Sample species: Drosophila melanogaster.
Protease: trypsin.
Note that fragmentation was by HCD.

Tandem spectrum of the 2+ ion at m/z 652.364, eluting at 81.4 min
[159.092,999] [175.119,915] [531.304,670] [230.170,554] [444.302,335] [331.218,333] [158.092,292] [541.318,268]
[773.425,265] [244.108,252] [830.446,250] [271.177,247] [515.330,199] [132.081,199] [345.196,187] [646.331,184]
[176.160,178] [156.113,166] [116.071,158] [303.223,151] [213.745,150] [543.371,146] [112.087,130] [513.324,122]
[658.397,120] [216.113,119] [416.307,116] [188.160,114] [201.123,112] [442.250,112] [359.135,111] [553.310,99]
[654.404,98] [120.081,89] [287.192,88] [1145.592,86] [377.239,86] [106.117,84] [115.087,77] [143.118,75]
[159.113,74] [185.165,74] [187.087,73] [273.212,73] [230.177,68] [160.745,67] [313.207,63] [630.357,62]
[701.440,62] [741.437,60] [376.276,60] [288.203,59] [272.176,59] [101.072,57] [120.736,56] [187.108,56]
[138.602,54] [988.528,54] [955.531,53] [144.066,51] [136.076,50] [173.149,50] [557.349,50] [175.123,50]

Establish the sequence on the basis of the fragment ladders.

The precursor appears at m/z 652.364 with charge 2+; its neutral mass is 1302.713 Da.

y ions read from the C-terminal end; the starting point is water plus a proton (19.018):
y1 175.119: +156.101 = R
y2 288.203: +113.084 = L/I
y4 531.304: +243.101 = a gap that may be D + Q, or E + N, or G + W (this step gives no order)
y5 646.331: +115.027 = D
From: last y ion; to: whole peptide (MH+); difference: 657.39 = a gap, left open

b ions, from the N-terminus, starting at a proton (1.007):
b1 331.218: +330.211 = T with the terminal +229.16
b2 444.302: +113.084 = L/I
b3 543.371: +99.069 = V
b4 658.397: +115.026 = D
b5 773.425: +115.028 = D
b6 830.446: +57.021 = G
Spacing between the final b ion and MH+ minus water: 455.26 = a gap, left open

b 830.446 plus y 288.203 differs from the neutral mass plus two protons by 186.08 = W

The match is [TMT6plex]-TLVDDGWLR (calculated mass 1302.713 Da). Caveat: nothing in these steps tells L from I.

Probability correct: 0.99
Assignments: 175.119 is y_1, 288.203 is y_2, 531.304 is y_4, 646.331 is y_5, 331.218 is b_1, 444.302 is b_2, 543.371 is b_3, 658.397 is b_4, 773.425 is b_5, 830.446 is b_6, 158.092 is y_1-NH3, 271.177 is y_2-NH3, 303.223 is a_1, 416.307 is a_2, 216.113 is int GW-CO, 244.108 is int GW, 359.135 is int DGW, 112.087 is immonium R-NH3, 159.092 is immonium W, 230.170 is cleaved tag